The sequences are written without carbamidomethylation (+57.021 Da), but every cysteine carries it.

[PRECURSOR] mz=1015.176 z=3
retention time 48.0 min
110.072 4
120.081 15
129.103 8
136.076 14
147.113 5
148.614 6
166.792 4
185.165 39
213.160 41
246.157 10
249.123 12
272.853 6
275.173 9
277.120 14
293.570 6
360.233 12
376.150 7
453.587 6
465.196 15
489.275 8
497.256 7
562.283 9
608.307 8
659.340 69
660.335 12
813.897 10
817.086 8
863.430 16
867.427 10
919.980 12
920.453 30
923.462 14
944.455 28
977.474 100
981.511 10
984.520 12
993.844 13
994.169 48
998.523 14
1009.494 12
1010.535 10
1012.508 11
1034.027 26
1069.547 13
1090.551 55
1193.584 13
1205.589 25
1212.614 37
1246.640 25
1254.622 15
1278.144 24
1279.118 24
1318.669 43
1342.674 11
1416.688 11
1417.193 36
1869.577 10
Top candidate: LVFEMGTELGHKM[Oxidation]HVLDLGGGFPGTEGAK
P(correct): 98%
Monoisotopic mass: 3042.4943 Da
Matched intensity: 66%
Cleavages seen: 17 of 28
Organism: Homo sapiens
Neutral mass: 3042.506 Da
Order not shown by the fragments: L1-V2, G6-L9, G10-K12, M13-H14, G21-F22, G24-E26, G27-A28
Peak annotations:
977.474 → y11+
659.340 → y7+
1090.551 → y12+
1318.669 → y14+
213.160 → b2+
185.165 → a2+
1212.614 → y24++
920.453 → y10+
944.455 → y27+++
1034.027 → b18++
1205.589 → y13+
1278.144 → y25++
863.430 → y9+
120.081 → Imm-F
277.120 → internal-FE
993.844 → p-CH4SO+++
919.980 → b16++
249.123 → internal-FE-CO
360.233 → b3+
1009.494 → p-NH3+++
1342.674 → b12+
1012.508 → y20++
813.897 → b14++
562.283 → y6+
275.173 → y3+
129.103 → y1-H2O+
489.275 → b4+
497.256 → internal-M[Oxidation]HVL
147.113 → y1+
110.072 → Imm-H

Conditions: Sample species: Homo sapiens. Cleavage enzyme: trypsin. Spectra were acquired by HCD fragmentation.